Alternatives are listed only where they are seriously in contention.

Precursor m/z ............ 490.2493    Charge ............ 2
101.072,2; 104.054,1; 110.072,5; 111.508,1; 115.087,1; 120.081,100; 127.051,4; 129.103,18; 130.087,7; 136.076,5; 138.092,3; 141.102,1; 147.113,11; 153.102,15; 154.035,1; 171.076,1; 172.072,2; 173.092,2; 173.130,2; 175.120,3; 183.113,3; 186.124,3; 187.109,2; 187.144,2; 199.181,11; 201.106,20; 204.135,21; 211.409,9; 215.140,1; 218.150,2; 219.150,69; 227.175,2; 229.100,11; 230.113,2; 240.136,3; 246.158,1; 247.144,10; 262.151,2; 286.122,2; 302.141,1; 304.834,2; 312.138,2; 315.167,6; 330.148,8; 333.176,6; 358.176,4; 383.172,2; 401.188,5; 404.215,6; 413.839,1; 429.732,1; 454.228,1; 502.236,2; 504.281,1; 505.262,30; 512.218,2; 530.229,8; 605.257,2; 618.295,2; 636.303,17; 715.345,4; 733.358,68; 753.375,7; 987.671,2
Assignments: {"147.113": "y1+", "204.135": "y2+", "333.176": "y3+", "404.215": "y4+", "505.262": "y5+", "636.303": "y6+", "733.358": "y7+", "247.144": "b2+", "129.103": "y1-H2O+", "130.087": "y1-NH3+", "186.124": "y2-H2O+", "187.109": "y2-NH3+", "315.167": "y3-H2O+", "618.295": "y6-H2O+", "715.345": "y7-H2O+", "358.176": "y7-H2O++", "219.150": "a2+", "173.092": "int TA", "201.106": "int PM-CO", "229.100": "int PM", "312.138": "int PMT-H2O", "330.148": "int PMT", "401.188": "int PMTA", "530.229": "int PMTAE", "104.054": "imm. M", "120.081": "imm. F"}
Peptide matches:
1. VFPMTAEGK (99%)
Modified residues: none; Formula: C44H70N10O13S; Monoisotopic mass: 978.4845 Da; Precursor mass error: -0.4 ppm; Intensity explained: 80%; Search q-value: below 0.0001; Source protein: Transcription elongation factor GreA (greA, P80240); Organism: Bacillus subtilis

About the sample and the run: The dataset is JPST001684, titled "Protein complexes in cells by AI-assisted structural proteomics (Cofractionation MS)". The specimen is from Bacillus subtilis subsp. subtilis str. 168. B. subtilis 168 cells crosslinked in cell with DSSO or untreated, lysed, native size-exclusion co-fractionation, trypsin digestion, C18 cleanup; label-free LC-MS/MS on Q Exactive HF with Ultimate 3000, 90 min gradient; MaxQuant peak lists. Protein digestion was performed with trypsin.